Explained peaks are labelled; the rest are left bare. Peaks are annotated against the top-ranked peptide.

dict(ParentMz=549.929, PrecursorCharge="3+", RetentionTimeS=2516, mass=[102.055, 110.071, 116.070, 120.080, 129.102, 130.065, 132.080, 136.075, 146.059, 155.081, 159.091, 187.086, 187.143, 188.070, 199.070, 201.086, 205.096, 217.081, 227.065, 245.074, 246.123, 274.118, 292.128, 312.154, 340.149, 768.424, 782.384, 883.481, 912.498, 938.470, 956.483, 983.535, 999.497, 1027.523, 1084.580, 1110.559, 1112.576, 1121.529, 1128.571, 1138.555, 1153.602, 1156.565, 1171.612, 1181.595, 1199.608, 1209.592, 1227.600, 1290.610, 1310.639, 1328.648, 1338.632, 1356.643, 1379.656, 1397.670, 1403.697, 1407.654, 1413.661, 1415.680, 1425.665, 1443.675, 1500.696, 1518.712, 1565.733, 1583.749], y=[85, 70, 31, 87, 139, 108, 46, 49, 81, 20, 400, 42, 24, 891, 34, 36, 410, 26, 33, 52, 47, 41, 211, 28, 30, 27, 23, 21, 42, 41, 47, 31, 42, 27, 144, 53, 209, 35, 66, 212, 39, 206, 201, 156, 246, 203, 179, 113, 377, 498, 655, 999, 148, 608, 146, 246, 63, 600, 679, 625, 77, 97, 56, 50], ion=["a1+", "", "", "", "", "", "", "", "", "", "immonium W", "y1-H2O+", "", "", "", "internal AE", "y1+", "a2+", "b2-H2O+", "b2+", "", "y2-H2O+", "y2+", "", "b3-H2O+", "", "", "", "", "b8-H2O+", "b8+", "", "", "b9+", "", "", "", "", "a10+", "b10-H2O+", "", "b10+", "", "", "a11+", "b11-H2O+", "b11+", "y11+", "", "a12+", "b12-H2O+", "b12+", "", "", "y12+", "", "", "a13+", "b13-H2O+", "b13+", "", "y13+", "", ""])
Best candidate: EDIAQRSRAEAESW
Reliability: 0.99
Lower-ranked matches: nothing close
PTMs: none; Calculated mass: 1646.7649 Da; Intensity explained: 62%; Bonds covered: 9 of 13; Neutral mass: 1646.765 Da

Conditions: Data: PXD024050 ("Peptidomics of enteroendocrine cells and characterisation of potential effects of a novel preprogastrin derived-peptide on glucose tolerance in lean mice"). This sample is of Mus musculus origin. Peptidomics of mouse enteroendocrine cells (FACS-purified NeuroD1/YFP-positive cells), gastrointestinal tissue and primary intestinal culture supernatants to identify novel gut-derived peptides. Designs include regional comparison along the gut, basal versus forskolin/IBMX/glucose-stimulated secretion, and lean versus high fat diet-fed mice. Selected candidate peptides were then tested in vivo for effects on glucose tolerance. Enzyme: none (no digestion step). MS/MS acquired on Q Exactive.